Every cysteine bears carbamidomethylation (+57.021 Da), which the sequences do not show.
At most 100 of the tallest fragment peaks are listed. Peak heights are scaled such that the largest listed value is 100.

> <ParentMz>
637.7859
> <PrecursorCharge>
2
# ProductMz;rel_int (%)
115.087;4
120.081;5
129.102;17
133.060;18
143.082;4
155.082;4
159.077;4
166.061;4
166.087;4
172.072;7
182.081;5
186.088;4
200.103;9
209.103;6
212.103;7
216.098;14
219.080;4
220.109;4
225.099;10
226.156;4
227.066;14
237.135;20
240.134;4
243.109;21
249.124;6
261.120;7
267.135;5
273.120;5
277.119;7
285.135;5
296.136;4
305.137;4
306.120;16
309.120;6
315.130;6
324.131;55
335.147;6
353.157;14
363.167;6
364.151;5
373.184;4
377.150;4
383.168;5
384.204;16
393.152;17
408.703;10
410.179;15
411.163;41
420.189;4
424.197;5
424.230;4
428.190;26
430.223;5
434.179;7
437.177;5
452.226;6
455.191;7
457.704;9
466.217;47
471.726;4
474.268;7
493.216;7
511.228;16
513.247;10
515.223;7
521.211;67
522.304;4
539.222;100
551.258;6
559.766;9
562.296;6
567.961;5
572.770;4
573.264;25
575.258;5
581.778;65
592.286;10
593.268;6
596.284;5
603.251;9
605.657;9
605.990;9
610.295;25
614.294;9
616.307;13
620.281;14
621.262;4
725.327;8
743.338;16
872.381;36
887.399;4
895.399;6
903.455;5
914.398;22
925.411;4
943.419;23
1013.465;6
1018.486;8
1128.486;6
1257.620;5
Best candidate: VHFETEEAAQN
P(correct): 99%
Monoisotopic mass: 1273.5575 Da
Mass error: -0.2 ppm
Intensity explained: 18%
Cleavages seen: 9 of 10
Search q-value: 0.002
Neutral mass: 1273.557 Da
Order taken from the database: V1-H2
Ions assigned: [(133.060, "y1+ +N"), (261.120, "y2+ +Q"), (237.135, "b2+ +VH"), (384.204, "b3+ +F"), (513.247, "b4+ +E"), (614.294, "b5+ +T"), (743.338, "b6+ +E"), (872.381, "b7+ +E"), (943.419, "b8+ +A"), (243.109, "y2-H2O+"), (315.130, "y3-NH3+"), (596.284, "b5-H2O+"), (725.327, "b6-H2O+"), (363.167, "b6-H2O++"), (925.411, "b8-H2O+"), (120.081, "imm F")]

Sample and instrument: The sample originates from Caenorhabditis elegans. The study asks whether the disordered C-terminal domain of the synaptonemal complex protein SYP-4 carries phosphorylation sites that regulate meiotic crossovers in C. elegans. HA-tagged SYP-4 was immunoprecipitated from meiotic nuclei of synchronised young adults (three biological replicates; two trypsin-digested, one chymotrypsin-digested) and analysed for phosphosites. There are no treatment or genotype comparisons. Peptides were generated by digestion with chymotrypsin.